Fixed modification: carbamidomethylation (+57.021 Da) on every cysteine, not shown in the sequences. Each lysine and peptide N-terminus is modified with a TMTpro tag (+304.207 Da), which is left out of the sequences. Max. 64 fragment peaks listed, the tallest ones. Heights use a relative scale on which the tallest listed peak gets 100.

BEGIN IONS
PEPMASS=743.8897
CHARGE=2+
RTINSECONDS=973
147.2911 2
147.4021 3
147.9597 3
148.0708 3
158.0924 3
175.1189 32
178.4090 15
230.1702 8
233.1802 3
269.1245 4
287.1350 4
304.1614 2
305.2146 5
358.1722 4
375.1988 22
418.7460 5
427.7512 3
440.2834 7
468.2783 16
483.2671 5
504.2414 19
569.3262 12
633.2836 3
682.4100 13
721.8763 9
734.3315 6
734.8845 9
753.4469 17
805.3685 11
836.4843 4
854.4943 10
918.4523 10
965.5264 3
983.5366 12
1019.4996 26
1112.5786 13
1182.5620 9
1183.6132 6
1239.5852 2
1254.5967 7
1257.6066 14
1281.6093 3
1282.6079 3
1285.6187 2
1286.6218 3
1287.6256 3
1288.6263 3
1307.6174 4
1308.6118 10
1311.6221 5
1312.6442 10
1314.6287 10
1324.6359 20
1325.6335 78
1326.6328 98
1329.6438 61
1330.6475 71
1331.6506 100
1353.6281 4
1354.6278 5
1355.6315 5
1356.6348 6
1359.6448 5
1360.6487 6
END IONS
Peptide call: YTLATEEAER
Conf.: firm, 99%
PTMs: only the fixed ones
Calculated monoisotopic mass: 1485.7636 Da
Precursor error: +0.9 ppm
Share of listed intensity explained: 31%
Cleavages seen: 9 of 9
From protein: COP9 signalosome complex subunit 6 (COPS6, Q7L5N1)
Protein positions: 188-197
Taxon: Homo sapiens
Residues the ladder does not order: none
Assigned peaks: 158.0924 [y1-NH3], 175.1189 [y1], 287.1350 [y2-NH3], 304.1614 [y2], 305.2146 [intact tag], 358.1722 [y3-NH3], 375.1988 [y3], 440.2834 [a1], 468.2783 [b1], 504.2414 [y4], 569.3262 [b2], 633.2836 [y5], 682.4100 [b3], 734.3315 [y6], 734.8845 [precursor-H2O++], 753.4469 [b4], 805.3685 [y7], 836.4843 [b5-H2O], 854.4943 [b5], 918.4523 [y8], 965.5264 [b6-H2O], 983.5366 [b6], 1019.4996 [y9], 1112.5786 [b7], 1183.6132 [b8]

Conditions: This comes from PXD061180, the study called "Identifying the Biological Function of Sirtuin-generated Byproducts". This sample is of Homo sapiens origin. Experimental condition: strain: HCT116; material: cell lysate; extract: soluble fraction after 48-58 °C heat gradient; multiplexed treatments: water control, O-acetyl-ADP-ribose, ADP-ribose, nicotinamide, NAD, AMP (1 mM each). The peptides come from proteins digested with trypsin. Run on Orbitrap Fusion Lumos, fragmented with HCD.